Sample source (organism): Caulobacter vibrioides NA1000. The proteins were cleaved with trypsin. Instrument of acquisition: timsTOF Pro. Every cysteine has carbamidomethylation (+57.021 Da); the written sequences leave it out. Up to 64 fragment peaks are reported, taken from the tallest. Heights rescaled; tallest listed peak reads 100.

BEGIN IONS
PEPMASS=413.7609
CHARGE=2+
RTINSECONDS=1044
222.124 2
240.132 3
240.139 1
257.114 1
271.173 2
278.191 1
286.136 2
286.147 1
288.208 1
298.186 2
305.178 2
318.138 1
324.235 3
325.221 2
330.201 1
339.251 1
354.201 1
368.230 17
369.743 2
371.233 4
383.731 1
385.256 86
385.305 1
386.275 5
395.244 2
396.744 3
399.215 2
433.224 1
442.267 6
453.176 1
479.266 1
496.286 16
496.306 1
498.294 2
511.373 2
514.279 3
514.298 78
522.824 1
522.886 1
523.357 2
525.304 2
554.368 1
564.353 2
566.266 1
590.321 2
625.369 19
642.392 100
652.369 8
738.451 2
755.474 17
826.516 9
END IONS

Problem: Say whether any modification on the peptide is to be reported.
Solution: No, none to report.

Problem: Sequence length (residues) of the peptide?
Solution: 7 amino acid residues.

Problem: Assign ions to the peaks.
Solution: y2-NH3+ = 271.173, y2+ = 288.208, y3-NH3+ = 368.230, y3+ = 385.256, b4+ = 442.267, y4-H2O+ = 496.286, y4+ = 514.298, y5-NH3+ = 625.369, y5+ = 642.392, y6-NH3+ = 738.451, y6+ = 755.474, p+ = 826.516

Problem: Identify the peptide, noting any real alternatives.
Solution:
1. ALKEPLR (prob. 99%)

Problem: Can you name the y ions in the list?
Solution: y2, y3, y4, y5 and y6.

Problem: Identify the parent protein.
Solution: TetR-family transcriptional regulator (CCNA_03296, A0A0H3CCR9), residues 125 to 131.

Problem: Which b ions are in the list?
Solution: b4.